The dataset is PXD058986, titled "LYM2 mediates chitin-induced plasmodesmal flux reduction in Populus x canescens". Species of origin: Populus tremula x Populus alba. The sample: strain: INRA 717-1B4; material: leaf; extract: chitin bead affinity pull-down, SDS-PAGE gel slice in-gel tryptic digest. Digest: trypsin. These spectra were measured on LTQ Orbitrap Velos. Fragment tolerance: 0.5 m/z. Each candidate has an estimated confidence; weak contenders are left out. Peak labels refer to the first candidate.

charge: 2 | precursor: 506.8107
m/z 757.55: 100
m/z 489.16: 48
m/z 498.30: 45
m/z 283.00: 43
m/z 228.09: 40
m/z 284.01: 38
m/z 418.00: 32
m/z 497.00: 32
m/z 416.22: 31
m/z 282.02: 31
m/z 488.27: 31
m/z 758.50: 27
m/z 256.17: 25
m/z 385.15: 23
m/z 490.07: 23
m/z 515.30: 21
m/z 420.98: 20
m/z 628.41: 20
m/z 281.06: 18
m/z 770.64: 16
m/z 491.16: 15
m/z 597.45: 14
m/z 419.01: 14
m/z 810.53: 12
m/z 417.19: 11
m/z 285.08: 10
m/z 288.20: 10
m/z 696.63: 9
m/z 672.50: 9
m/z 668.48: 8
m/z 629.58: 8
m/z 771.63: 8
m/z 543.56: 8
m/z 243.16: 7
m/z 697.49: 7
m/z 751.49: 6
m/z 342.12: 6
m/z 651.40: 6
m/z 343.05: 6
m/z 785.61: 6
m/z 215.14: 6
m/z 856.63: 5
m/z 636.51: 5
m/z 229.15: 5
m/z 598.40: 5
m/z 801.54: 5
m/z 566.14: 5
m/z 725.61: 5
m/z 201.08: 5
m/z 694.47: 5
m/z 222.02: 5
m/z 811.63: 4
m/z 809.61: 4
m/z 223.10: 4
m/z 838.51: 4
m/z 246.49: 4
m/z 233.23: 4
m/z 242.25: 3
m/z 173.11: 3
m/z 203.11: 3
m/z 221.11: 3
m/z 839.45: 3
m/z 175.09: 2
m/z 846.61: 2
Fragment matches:
- y1, 175.09
- a2, 228.09
- b2, 256.17
- y2, 288.20
- b3, 385.15
- y3, 416.22
- y3 isotope, 417.19
- y4, 515.30
- b5, 597.45
- b5 isotope, 598.40
- y5, 628.41
- y5 isotope, 629.58
- y6, 757.55
- y6 isotope, 758.50
- a7, 810.53
- y7, 856.63
Candidate sequences:
1. (+57.02)-VVELVQLR - 0.90
PTMs: carbamidomethylation on the N-terminus | Molecular formula: C45H81N13O13 | Calculated mass: 1011.6077 Da | Error: -0.8 ppm | Explained intensity: 38% | Measured neutral mass: 1011.607 Da | Order not shown by the fragments: none